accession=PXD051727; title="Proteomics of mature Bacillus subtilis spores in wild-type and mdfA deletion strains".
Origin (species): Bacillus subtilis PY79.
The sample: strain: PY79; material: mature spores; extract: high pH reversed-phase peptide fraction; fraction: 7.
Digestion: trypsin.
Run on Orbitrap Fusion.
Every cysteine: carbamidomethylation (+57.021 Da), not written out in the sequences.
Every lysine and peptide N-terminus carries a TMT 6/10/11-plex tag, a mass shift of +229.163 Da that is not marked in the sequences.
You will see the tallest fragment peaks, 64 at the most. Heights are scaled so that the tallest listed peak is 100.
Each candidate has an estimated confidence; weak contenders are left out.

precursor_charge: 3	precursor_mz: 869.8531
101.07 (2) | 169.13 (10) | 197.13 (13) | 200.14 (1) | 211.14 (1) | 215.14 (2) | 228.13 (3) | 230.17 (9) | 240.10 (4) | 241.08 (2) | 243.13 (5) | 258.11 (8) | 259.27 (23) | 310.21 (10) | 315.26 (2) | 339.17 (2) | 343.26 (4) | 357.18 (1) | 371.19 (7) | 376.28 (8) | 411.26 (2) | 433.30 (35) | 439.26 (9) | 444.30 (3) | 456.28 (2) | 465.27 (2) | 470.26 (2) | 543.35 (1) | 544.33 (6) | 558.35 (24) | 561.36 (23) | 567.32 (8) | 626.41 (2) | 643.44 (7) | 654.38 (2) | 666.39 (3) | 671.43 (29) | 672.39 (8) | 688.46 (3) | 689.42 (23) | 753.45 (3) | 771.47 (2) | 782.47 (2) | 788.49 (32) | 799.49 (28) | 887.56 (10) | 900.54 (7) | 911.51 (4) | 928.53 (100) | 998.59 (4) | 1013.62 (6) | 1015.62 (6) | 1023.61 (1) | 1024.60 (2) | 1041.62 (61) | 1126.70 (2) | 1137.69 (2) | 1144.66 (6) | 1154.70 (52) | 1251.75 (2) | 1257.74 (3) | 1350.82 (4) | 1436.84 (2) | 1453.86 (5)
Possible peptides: {"ITNIQEILPVLEQVVQQGK": "99%"}
PTMs: only the fixed ones; Molecular formula: C112[13C]8H205N27[15N]2O34; Precursor error: -1.5 ppm; Residues the ladder does not order: none
Identified fragments: imm. Q = 101.07, int PV-CO = 169.13, int PV = 197.13, int NI-CO = 200.14, int LP = 211.14, int EI-CO = 215.14, int NI = 228.13, tag ion = 230.17, int QE-H2O = 240.10, int EI = 243.13, int QE = 258.11, int LPV = 310.21, a1 = 315.26, int EQV-H2O = 339.17, b1 = 343.26, int EQV = 357.18, int IQE = 371.19, y1 = 376.28, y2 = 433.30, int PVLE = 439.26, b2 = 444.30, int VLEQ = 470.26, y3-H2O = 543.35, y3-NH3 = 544.33, b3 = 558.35, y3 = 561.36, int PVLEQ = 567.32, a4 = 643.44, int PVLEQV = 666.39, b4 = 671.43, y4-NH3 = 672.39, y4 = 689.42, b5-NH3 = 782.47, y5 = 788.49, b5 = 799.49, y6 = 887.56, a6 = 900.54, b6-NH3 = 911.51, b6 = 928.53, y7-NH3 = 998.59, a7 = 1013.62, y7 = 1015.62, b7-H2O = 1023.61, b7-NH3 = 1024.60, b7 = 1041.62, a8 = 1126.70, y8 = 1144.66, b8 = 1154.70, b9 = 1251.75, y9 = 1257.74, b10 = 1350.82, y11-NH3 = 1436.84, y11 = 1453.86